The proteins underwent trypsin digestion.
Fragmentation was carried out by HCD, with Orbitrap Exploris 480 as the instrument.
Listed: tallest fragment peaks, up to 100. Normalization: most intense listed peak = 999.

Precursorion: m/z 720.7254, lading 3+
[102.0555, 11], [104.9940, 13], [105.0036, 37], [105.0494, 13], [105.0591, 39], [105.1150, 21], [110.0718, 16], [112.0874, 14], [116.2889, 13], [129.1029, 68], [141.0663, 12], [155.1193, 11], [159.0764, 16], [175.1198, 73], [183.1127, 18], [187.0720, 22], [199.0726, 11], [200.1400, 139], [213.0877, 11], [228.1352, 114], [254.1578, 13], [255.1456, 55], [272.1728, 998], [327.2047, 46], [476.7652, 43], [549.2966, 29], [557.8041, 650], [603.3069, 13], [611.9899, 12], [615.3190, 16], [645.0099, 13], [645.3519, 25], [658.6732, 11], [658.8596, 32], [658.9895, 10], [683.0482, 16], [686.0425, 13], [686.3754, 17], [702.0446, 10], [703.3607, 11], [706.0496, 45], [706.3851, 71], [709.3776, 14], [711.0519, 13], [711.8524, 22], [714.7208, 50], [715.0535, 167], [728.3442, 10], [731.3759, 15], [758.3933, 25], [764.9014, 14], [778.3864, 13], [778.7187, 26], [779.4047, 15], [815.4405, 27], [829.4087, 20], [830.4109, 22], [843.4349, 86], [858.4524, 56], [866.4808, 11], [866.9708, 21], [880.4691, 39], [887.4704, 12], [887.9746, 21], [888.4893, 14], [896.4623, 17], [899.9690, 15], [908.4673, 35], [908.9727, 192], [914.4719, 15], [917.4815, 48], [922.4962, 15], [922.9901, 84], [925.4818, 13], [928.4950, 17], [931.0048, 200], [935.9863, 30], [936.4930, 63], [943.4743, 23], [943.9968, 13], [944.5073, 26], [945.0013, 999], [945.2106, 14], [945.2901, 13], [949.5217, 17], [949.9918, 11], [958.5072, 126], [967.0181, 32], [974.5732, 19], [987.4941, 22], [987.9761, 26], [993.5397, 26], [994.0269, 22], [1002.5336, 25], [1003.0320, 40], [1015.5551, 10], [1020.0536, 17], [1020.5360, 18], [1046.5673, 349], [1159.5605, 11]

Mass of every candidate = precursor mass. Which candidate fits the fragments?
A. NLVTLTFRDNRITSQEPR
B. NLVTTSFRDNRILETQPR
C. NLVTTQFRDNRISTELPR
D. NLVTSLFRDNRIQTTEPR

D, namely NLVTSLFRDNRIQTTEPR.

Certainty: confident, 99%
Matched peaks:
- y1, 175.1198
- y2, 272.1728
- y5, 603.3069
- y6, 731.3759
- y9^2, 557.8041
- y10^2, 615.3190
- y14^2, 866.9708
- y15^2, 917.4815
- y15^3, 611.9899
- y16^2, 967.0181
- b2, 228.1352
- b3, 327.2047
- b9, 1046.5673
- b11^2, 658.8596
- b15^2, 880.4691
- b16^2, 945.0013
- b17^2, 993.5397
- y2-17, 255.1456
- y9-17^2, 549.2966
- y14-17^2, 858.4524
- y15-17^2, 908.9727
- y16-17^2, 958.5072
- b16-18^2, 935.9863
- b16-17^2, 936.4930
- a2, 200.1400
- precursor-18^3, 714.7208
- precursor-17^3, 715.0535
- imm(E), 102.0555
- imm(R-17), 112.0874